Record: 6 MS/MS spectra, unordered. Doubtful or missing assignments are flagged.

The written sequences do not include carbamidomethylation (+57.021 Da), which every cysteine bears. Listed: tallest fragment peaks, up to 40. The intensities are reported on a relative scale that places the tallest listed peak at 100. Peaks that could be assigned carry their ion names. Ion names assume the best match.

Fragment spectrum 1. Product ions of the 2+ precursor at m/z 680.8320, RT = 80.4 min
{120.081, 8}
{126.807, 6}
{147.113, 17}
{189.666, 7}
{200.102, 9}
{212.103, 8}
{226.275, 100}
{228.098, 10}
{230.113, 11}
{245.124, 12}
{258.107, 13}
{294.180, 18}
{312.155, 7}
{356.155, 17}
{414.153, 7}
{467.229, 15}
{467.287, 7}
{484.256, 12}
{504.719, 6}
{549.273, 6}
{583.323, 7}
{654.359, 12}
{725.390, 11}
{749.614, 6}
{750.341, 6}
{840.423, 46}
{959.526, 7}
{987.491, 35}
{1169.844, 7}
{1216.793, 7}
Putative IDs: unassigned

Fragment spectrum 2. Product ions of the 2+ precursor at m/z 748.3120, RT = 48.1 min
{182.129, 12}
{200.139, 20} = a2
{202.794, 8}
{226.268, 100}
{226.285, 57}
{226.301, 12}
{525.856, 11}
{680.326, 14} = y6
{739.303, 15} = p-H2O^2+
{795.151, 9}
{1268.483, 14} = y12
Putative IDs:
#1 QVGGDDDEDAFAEK [uncertain]

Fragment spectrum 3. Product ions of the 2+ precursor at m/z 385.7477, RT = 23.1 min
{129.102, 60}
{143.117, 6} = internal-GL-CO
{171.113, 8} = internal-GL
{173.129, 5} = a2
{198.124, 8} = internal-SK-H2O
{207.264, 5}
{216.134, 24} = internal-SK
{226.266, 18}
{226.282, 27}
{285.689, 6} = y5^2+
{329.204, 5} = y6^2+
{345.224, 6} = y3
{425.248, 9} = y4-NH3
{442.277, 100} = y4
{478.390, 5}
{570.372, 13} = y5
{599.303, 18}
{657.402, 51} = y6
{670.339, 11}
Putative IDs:
#1 ISKPGLR [favoured]

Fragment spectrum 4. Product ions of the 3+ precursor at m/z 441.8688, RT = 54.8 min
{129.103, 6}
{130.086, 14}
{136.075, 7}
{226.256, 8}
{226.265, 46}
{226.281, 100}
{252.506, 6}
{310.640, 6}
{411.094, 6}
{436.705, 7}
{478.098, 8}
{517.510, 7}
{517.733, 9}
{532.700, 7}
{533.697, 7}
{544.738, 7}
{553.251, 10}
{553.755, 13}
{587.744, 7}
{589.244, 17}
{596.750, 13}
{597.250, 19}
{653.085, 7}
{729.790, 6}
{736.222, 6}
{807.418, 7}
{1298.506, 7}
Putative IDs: no peptide assigned

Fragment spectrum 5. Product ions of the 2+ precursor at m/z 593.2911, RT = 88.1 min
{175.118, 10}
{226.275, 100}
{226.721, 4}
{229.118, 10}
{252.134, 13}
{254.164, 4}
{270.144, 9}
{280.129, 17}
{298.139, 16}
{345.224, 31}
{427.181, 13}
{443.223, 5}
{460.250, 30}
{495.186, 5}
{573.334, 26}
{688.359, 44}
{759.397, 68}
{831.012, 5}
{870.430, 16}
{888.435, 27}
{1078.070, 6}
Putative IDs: unassigned

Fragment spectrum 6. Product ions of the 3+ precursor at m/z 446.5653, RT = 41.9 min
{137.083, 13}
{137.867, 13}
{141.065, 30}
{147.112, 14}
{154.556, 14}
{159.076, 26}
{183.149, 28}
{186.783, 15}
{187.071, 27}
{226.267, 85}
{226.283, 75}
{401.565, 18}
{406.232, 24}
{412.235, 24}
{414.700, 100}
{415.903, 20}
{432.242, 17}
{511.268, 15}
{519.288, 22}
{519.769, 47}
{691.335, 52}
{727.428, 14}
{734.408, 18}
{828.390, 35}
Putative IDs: no peptide assigned

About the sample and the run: The study's record names Synechocystis sp. PCC 6803 and Chlamydomonas reinhardtii. Sample conditions: extract: co-immunoprecipitation eluate, in-gel trypsin digest. Cleaved with trypsin. Fragmented using HCD.